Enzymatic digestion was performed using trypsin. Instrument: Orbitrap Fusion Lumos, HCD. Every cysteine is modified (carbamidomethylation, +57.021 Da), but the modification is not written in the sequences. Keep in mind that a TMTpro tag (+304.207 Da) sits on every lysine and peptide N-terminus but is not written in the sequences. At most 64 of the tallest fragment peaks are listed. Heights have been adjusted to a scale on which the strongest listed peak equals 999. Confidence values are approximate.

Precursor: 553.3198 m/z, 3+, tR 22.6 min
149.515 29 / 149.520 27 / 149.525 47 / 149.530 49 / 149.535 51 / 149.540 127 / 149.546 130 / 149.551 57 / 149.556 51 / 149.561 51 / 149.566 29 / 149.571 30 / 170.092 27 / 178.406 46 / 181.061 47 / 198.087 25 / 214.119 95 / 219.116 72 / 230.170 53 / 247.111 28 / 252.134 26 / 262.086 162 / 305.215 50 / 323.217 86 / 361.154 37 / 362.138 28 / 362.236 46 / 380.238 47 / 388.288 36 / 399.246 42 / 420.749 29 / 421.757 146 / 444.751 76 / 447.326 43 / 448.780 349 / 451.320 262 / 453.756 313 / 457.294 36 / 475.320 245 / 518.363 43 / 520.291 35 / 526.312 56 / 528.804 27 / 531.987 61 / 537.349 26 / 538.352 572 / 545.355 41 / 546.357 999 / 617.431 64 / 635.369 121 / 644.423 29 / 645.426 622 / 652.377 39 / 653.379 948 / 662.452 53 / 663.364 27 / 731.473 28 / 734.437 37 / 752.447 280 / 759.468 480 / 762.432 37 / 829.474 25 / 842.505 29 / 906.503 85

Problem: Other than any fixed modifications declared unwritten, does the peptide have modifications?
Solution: Yes. To be listed: oxidation on M6.

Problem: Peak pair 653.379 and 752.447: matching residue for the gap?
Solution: The spacing of 99.068 matches valine (V), whose residue mass is 99.068.

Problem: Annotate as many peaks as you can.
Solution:
y1+ +K 451.320
y2+ +S 538.352
y3+ +D 653.379
y4+ +V 752.447
b1+ +G 362.236
b2+ +L 475.320
b3+ +A 546.357
b4+ +V 645.426
b5+ +N 759.468
b6+ +M(+15.99) 906.503
y3-H2O+ 635.369
y4-H2O+ 734.437
b6-CH4SO+ 842.505
a2+ 447.326
a3+ 518.363
a4+ 617.431
a5+ 731.473
p-CH4SO+++ 531.987
p++ 829.474
internal-VN 214.119
internal-M(+15.99)V-CO 219.116
internal-M(+15.99)V 247.111
internal-NM(+15.99) 262.086
internal-VNM(+15.99) 361.154
internal-M(+15.99)VD 362.138
whole tag 305.215

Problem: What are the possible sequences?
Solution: GLAVNM(+15.99)VDSK
Assignment confidence: very strong

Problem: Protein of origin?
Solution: ATP-dependent RNA helicase DDX19A (DDX19A, Q9NUU7), residues 436 to 445; number of other genes with the same peptide: 1.